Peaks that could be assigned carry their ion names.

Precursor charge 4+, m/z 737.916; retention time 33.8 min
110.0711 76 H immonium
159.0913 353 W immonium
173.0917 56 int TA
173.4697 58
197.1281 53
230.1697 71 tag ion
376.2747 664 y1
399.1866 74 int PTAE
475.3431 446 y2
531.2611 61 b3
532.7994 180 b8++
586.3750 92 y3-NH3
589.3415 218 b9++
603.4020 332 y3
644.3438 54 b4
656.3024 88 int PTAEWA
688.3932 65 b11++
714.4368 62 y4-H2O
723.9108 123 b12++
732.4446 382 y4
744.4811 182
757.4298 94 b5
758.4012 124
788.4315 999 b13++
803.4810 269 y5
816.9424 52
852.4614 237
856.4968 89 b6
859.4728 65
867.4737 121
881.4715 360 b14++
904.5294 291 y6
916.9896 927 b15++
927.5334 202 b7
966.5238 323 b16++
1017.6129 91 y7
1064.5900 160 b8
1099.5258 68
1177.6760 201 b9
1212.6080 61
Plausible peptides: {"[TMT6plex]-EGDLIVAHLPTAEWAVLTAEQVK[TMT6plex]": "confident"}
Modified residues: a TMT 6/10/11-plex tag on the N-terminus and a TMT 6/10/11-plex tag on K23 | Formula: C129[13C]8H220N30[15N]2O39 | Theoretical neutral mass: 2947.6425 Da | Share of listed intensity explained: 88% | Bonds covered: 19 of 22 | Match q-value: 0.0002 | Protein's organism: Chaetomium thermophilum
Probably co-isolated: [TMT6plex]-EVGGWPEDLWAPSALK[TMT6plex], charge 3, m/z 738.40; its peaks: y5 744.48, b5 758.40, b8 1099.53, b9 1212.61

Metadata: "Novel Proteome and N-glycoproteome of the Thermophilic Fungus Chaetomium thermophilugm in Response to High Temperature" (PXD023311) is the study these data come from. The sample derives from Thermochaetoides thermophila. The sample: strain: CGMCC 3.17990; material: mycelium; medium: CCM medium; time: 3 days growth; temperature: 30, 50 and 55 °C mixed in one TMT set; fraction: 3. Enzyme used for proteolysis: trypsin. Spectra were recorded on Q Exactive Plus using HCD fragmentation.